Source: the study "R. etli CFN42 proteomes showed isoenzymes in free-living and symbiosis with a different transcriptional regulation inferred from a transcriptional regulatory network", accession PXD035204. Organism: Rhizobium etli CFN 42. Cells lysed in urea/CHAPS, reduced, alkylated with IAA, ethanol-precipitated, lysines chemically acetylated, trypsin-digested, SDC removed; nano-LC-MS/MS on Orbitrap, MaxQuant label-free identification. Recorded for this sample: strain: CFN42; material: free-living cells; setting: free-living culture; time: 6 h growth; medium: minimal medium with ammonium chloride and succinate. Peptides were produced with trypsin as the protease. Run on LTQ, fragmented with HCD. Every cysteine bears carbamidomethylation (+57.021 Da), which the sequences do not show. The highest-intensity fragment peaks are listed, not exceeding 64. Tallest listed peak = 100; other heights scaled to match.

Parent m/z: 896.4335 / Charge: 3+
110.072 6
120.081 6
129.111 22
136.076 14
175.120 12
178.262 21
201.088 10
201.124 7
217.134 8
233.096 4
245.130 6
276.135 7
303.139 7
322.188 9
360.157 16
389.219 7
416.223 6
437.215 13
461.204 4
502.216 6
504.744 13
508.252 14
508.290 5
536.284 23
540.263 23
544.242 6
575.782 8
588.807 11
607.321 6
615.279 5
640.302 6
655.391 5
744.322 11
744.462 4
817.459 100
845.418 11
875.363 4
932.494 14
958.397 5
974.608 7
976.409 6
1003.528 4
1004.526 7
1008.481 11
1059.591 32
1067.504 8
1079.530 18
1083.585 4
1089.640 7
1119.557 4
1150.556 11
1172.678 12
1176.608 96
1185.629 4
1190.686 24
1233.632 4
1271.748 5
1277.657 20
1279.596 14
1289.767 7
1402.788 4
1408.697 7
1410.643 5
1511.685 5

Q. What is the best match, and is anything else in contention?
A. EAVHVPPDYAAEMTPFDPLVGEFR
Estimated probability: 95%
Also possible: AEVHVPPDYAAEMTPFDPLVGEFR (prob. 5%)
The peaks leave doubt about the order of one residue pair.

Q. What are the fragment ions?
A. {"y1": 175.120, "y2": 322.188, "y4": 508.252, "y5": 607.321, "y7": 817.459, "y8": 932.494, "y10": 1176.608, "y10++": 588.807, "y11": 1277.657, "y12": 1408.697, "b2": 201.088, "b4": 437.215, "b5": 536.284, "b8": 845.418, "b9": 1008.481, "b9++": 504.744, "b10++": 540.263, "b11": 1150.556, "b11++": 575.782, "b12": 1279.596, "b12++": 640.302, "b13": 1410.643, "b14": 1511.685, "y19-H2O++": 1067.504, "a5": 508.290, "int PF-CO": 217.134, "int MT": 233.096, "int PF": 245.130, "int PFD": 360.157, "int TPFD": 461.204, "int PPDYA": 544.242, "int PPDYAA": 615.279, "immonium H": 110.072, "immonium F": 120.081, "immonium Y": 136.076}

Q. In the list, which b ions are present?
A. b2, b4, b5, b8, b9, b10, b11, b12, b13 and b14.

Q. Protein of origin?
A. 2`-deoxycytidine 5`-triphosphate deaminase protein (dcd, Q2KCU3), residues 261 to 284.

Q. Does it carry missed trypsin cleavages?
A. Missed cleavages: none.